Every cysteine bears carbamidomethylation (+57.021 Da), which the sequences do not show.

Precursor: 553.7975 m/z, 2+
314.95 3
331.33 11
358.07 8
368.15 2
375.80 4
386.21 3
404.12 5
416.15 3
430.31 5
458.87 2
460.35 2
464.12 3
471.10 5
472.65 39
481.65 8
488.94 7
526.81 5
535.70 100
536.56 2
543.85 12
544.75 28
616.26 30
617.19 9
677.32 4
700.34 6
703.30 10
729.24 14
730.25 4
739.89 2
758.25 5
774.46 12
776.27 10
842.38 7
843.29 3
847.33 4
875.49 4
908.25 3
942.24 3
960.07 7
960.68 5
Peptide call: GSSTACIVALK, 99%
Formula: C46H83N13O16S; Calculated monoisotopic mass: 1105.5801 Da; Mass error: +0.3 ppm; Share of listed intensity explained: 28%; Bond coverage: 8 of 10; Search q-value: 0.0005; Precursor neutral mass: 1105.580 Da; Residues whose order the peaks leave open: G1-S2, C6-I7
Identified fragments: y3 = 331.33, b5-H2O = 386.21, b5 = 404.12, y4 = 430.31, y9++ = 481.65, precursor-H2O++ = 544.75, b7 = 677.32, y6 = 703.30, b8-H2O = 758.25, y7 = 774.46, b8 = 776.27, b9 = 847.33, y8 = 875.49, b10 = 960.68

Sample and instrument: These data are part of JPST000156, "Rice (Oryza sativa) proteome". Species: Oryza sativa. Sample conditions: material: undifferentiated cultured cells; extract: tryptic digest; fraction: SCX fraction 1. Protease used: trypsin. Note that the instrument was LTQ Orbitrap. Fragment m/z values are accurate only to about 0.5.